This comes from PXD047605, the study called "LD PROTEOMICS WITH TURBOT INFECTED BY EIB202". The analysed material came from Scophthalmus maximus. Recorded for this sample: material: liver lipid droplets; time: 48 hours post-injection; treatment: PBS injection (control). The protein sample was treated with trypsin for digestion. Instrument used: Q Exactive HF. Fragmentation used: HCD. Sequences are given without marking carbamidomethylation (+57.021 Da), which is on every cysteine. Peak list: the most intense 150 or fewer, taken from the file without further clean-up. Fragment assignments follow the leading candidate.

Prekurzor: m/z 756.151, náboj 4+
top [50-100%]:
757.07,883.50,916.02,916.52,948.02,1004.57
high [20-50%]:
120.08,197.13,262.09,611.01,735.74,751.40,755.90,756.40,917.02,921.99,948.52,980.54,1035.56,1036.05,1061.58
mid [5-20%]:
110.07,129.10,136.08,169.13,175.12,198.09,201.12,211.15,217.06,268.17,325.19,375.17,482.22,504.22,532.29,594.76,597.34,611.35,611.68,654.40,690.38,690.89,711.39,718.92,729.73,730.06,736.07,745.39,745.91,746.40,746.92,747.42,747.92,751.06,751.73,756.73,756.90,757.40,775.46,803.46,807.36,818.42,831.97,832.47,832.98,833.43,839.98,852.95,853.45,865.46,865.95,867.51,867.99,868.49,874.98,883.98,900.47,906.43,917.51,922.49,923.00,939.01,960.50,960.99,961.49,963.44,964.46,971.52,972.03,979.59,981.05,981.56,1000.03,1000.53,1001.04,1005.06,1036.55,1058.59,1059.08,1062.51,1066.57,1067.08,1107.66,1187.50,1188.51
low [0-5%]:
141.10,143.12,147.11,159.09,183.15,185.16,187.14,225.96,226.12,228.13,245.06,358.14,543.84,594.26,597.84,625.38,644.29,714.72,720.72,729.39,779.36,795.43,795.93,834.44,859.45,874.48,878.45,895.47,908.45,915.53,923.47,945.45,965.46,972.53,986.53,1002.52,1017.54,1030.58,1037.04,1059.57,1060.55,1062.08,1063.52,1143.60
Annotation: 175.12 = y1, 625.38 = y5, 597.34 = y10²⁺, 690.38 = y11²⁺, 746.92 = y12²⁺, 803.46 = y13²⁺, 831.97 = y14²⁺, 867.51 = y15²⁺, 916.02 = y16²⁺, 611.01 = y16³⁺, 980.54 = y17²⁺, 1058.59 = y19²⁺, 644.29 = b7, 807.36 = b8, 906.43 = b9, 963.44 = b10, 1062.51 = b11, 971.52 = y17-H2O²⁺, 972.03 = y17-NH3²⁺, 482.22 = b5-H2O, 945.45 = b10-H2O, 779.36 = a8, 226.12 = int(PAG), 110.07 = H immonium, 136.08 = Y immonium, 159.09 = W immonium, 597.84 = y10²⁺ 13C, 611.35 = y16³⁺ 13C, 611.68 = y16³⁺ 13C2, 690.89 = y11²⁺ 13C, 747.42 = y12²⁺ 13C, 832.47 = y14²⁺ 13C, 832.98 = y14²⁺ 13C2, 916.52 = y16²⁺ 13C, 917.02 = y16²⁺ 13C2, 917.51 = y16²⁺ 13C3, 972.53 = y17-NH3²⁺ 13C, 981.05 = y17²⁺ 13C, 981.56 = y17²⁺ 13C2
Call: DPSLSGSYVGVEPAGLLWSLRPDVLHTR - high, 99%
Mods: none
Formula: C136H213N37O41
Theoretical neutral mass: 3020.5720 Da
Precursor neutral mass: 3020.575 Da
Order not shown by the fragments: D1-S7, S19-D23, V24-T27